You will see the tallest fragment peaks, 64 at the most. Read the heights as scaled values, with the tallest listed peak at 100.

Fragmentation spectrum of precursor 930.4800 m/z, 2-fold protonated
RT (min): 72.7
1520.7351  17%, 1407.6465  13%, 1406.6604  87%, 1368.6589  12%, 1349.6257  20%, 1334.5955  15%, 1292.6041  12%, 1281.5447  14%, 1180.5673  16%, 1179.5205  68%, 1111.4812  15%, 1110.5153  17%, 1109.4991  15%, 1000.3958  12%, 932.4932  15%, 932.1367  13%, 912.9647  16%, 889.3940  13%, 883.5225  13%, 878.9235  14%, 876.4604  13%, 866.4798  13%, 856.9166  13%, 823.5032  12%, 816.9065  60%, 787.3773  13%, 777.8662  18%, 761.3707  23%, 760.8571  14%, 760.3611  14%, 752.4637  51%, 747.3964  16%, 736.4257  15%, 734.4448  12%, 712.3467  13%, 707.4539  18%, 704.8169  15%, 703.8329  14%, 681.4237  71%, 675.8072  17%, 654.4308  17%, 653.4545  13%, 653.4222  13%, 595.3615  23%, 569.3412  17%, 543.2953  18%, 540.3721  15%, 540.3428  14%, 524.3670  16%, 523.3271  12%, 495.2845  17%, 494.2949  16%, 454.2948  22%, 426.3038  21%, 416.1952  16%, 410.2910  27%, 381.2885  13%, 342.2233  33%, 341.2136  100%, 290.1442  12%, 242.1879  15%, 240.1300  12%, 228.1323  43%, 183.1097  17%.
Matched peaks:
mz,ion
494.29,y4
1179.52,y10
1292.60,y11
1349.63,y12
1406.66,y13
703.83,y13(2+)
760.36,y14(2+)
816.91,y15(2+)
228.13,b2
341.21,b3
454.29,b4
681.42,b7
752.46,b8
889.39,y7-17
734.44,b8-18
866.48,b9-17
426.30,a4
760.86,y14(2+)+i
Hits:
  LNLIGGLAMAC(cam)HDSFLK, 0.99
Elemental formula: C82H134N22O23S2; Mass error: +1.1 ppm; Matched intensity: 47%; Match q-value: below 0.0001; Protein: Protein S100-A11 (S100A11, P31949); Observed mass: 1858.945 Da; Order taken from the database: L1-N2, M9-D13, S14-K17

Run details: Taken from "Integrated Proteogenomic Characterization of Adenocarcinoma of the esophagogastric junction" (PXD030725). The sample comes from Homo sapiens. Experimental condition: material: esophagogastric junction tissue. Cleavage enzyme: trypsin. The experiment used autoflex as its mass spectrometer.